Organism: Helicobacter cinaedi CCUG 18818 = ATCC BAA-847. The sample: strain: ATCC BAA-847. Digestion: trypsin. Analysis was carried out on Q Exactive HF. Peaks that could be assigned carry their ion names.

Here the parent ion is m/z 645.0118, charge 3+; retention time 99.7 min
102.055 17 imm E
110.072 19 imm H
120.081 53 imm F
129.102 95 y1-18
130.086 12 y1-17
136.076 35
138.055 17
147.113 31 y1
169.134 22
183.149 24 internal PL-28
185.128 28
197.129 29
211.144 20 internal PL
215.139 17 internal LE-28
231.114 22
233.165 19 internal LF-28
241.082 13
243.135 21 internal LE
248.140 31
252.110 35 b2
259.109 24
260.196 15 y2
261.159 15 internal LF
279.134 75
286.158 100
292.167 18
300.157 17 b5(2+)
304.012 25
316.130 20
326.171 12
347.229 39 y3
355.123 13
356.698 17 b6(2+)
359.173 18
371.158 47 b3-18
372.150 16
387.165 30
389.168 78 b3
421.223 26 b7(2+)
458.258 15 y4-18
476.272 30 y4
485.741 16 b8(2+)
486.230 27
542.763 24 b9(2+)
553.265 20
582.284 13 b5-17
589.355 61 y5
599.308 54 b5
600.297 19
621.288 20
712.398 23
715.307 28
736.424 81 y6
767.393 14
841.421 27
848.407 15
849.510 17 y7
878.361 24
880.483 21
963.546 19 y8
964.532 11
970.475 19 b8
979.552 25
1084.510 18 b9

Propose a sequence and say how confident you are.
1. NHHPLLEENLFIESLK, very high

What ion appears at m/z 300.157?
m/z 300.157 is due to b5(2+), that is, the first 5 residues (NHHPL), charge 2+.